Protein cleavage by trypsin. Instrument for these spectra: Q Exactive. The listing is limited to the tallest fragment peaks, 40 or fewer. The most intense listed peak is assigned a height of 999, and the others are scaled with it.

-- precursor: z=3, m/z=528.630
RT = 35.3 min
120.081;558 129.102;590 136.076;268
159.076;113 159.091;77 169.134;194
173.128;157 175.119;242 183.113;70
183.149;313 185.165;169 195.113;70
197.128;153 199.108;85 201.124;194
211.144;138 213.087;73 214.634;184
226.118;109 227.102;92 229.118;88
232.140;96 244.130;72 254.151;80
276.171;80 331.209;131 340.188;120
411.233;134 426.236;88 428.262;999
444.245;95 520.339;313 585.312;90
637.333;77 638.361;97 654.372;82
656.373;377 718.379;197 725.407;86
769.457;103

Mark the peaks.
{"y1": 175.12, "y2": 232.14, "y3": 331.21, "y4": 428.26, "y4++": 214.63, "y6": 656.37, "y7": 769.46, "b2": 276.17, "b6": 718.38, "y4-NH3": 411.23, "y6-H2O": 638.36, "internal VP-CO": 169.13, "internal PI-CO": 183.15, "internal VP": 197.13, "internal EV-CO": 201.12, "internal PI": 211.14, "internal EV": 229.12, "internal PVG": 254.15, "internal PIE": 340.19, "imm F": 120.08}

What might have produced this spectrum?
FKEEIAPIEVPVGR (99%)